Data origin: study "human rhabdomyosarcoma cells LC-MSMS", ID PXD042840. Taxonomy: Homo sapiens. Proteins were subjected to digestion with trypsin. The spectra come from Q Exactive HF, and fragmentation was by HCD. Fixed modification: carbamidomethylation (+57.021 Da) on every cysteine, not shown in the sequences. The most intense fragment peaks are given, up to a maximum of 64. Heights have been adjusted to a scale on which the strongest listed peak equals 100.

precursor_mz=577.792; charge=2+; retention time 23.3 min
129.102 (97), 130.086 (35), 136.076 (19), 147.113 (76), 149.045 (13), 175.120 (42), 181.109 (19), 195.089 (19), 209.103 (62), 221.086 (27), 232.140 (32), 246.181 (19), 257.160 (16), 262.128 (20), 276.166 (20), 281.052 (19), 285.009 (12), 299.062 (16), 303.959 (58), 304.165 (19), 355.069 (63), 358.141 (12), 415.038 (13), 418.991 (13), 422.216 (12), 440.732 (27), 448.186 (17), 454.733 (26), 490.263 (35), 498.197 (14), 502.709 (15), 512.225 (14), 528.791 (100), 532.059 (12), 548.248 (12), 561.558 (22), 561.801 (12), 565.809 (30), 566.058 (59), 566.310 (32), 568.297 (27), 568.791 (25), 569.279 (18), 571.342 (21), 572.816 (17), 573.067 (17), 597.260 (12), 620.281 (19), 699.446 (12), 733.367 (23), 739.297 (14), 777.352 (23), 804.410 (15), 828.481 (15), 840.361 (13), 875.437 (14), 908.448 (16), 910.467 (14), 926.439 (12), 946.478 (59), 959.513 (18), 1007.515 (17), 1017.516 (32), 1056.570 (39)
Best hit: HAAAALAAMN[Deamidated]GR - 0.80 / something else - 0.20
Neutral mass: 1153.569 Da
Labelled peaks: 175.12 [y1] | 181.11 [a2] | 209.10 [b2] | 232.14 [y2] | 262.13 [b3-18] | 422.22 [b5] | 568.79 [prec-18^2] | 569.28 [prec-17^2] | 620.28 [y6] | 733.37 [y7] | 804.41 [y8] | 875.44 [y9] | 946.48 [y10] | 1017.52 [y11]